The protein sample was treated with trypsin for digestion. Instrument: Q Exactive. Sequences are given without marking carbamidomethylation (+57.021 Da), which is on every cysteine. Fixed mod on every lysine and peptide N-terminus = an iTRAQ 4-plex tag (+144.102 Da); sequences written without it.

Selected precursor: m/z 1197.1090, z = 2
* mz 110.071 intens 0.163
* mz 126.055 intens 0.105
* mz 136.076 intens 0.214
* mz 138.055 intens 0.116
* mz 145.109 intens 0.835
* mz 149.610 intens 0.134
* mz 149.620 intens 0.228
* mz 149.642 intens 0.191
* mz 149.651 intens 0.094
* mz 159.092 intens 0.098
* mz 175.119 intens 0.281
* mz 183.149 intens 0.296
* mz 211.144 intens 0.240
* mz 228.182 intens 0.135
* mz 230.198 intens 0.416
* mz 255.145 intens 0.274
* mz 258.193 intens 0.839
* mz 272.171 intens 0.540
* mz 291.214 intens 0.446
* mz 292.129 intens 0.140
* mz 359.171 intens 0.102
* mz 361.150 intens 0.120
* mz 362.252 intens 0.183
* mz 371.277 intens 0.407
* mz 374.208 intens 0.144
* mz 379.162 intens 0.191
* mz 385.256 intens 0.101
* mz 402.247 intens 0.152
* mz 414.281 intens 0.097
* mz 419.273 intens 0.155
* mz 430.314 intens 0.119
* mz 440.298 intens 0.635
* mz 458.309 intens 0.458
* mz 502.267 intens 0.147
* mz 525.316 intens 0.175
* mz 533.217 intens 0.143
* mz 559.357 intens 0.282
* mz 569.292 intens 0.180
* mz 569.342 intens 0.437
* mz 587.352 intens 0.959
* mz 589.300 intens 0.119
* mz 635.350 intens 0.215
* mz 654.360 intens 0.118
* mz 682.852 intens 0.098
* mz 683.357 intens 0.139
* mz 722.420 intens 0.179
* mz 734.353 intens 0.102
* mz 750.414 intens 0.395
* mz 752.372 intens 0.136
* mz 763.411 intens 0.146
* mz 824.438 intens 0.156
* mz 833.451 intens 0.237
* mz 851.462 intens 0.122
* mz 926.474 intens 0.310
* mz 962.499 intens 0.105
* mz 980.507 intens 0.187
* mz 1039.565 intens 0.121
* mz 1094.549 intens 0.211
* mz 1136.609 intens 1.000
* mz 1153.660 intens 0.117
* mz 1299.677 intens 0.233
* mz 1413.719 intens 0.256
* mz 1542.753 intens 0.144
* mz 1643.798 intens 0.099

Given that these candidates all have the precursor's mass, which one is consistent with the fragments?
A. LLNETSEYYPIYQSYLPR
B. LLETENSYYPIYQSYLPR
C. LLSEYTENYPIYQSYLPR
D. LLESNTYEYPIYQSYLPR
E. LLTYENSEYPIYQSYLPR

C fits best. b and y ions matched in the spectrum: 12 for A, 12 for B, 20 for C, 13 for D and 12 for E.

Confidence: 0.99
Annotated peaks:
- y9, 1136.609
- b4, 587.352
- b1, 258.193
- whole tag, 145.109
- b3-H2O, 440.298
- y2, 272.171
- b3, 458.309
- b4-H2O, 569.342
- a1, 230.198
- b2, 371.277
- b5, 750.414
- y7, 926.474
- int. PI-CO, 183.149
- a4, 559.357
- y1, 175.119
- y2-NH3, 255.145
- y11, 1413.719
- int. PI, 211.144
- b6-H2O, 833.451
- y10, 1299.677
- y5, 635.350
- imm(Y), 136.076
- b8, 1094.549
- int. YQS, 379.162
- b7, 980.507
- a5, 722.420
- int. PIYQ, 502.267
- y6, 763.411
- int. YPI, 374.208
- y12, 1542.753
- int. YQ, 292.129
- b6, 851.462
- y8, 1039.565
- int. YQS-H2O, 361.150
- int. PIYQS, 589.300
- a3, 430.314
- b7-H2O, 962.499
- y3, 385.256
- y13, 1643.798